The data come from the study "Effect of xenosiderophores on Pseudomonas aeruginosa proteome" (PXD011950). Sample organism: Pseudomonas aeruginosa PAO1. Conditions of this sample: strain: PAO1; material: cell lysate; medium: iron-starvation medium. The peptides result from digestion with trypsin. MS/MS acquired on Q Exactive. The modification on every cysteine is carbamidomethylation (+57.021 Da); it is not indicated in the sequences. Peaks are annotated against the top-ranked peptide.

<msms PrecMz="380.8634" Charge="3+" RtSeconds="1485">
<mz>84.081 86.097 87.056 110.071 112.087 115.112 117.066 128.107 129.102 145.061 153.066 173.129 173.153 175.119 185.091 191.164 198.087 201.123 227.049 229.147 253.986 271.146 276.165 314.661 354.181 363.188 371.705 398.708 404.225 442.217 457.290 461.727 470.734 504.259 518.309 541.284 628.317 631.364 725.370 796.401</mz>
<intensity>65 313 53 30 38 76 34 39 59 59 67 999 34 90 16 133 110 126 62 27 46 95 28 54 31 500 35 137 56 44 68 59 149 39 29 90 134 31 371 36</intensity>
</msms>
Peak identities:
L/I immonium 86.097
H immonium 110.071
R-NH3 immonium 112.087
int. GS-CO 117.066
int. GS 145.061
a2 173.129
y1 175.119
int. PS 185.091
b2 201.123
y4²⁺ 271.146
y2 276.165
y5²⁺ 314.661
y6-H2O²⁺ 354.181
y6²⁺ 363.188
y7²⁺ 398.708
y3 404.225
y9-H2O²⁺ 461.727
y9²⁺ 470.734
y4 541.284
y5 628.317
y6 725.370
y7 796.401
Interpretation: SLGSAPSHQTR
Probability: 99%
PTMs: none; Molecular formula: C46H77N17O17; Theoretical neutral mass: 1139.5683 Da; Explained intensity: 77%; Backbone bonds with an ion: 8 of 10; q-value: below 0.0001; Taxon: Pseudomonas aeruginosa; Measured neutral mass: 1139.568 Da; Order taken from the database: S1-L2, G3-S4